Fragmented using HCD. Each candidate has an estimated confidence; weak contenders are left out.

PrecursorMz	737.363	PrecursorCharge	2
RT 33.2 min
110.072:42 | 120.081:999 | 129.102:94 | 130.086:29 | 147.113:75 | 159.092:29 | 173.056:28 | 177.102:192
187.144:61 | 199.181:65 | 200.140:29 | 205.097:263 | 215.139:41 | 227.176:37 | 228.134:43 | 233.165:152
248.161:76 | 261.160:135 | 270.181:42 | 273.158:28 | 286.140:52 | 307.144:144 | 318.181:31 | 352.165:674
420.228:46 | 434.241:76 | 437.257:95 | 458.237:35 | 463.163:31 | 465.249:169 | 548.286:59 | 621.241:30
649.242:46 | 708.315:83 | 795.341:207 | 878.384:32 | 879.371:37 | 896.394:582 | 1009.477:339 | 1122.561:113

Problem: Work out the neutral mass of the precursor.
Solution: In daltons, 1472.711, from (m/z − 1.00728) × 2.

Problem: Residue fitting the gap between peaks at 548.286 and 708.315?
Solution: Gap: 160.029 | Match: cysteine (C) with carbamidomethylation | Residue mass: 160.031

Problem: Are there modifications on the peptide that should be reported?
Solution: The answer is yes: carbamidomethylation on C8.

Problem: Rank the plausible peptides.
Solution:
1. GFFLITSC(+57.02)NWTK, 0.99

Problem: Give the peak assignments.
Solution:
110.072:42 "?" | 120.081:999 "imm(F)" | 129.102:94 "y1-H2O+" | 130.086:29 "y1-NH3+" | 147.113:75 "y1+" | 159.092:29 "imm(W)" | 173.056:28 "?" | 177.102:192 "a2+"
187.144:61 "internal IT-CO" | 199.181:65 "internal LI-CO" | 200.140:29 "?" | 205.097:263 "b2+" | 215.139:41 "internal IT" | 227.176:37 "internal LI" | 228.134:43 "?" | 233.165:152 "internal FL-CO"
248.161:76 "y2+" | 261.160:135 "internal FL" | 270.181:42 "?" | 273.158:28 "?" | 286.140:52 "?" | 307.144:144 "?" | 318.181:31 "?" | 352.165:674 "b3+"
420.228:46 "?" | 434.241:76 "y3+" | 437.257:95 "a4+" | 458.237:35 "?" | 463.163:31 "internal TSC(+57.02)N" | 465.249:169 "b4+" | 548.286:59 "y4+" | 621.241:30 "?"
649.242:46 "?" | 708.315:83 "y5+" | 795.341:207 "y6+" | 878.384:32 "y7-H2O+" | 879.371:37 "y7-NH3+" | 896.394:582 "y7+" | 1009.477:339 "y8+" | 1122.561:113 "y9+"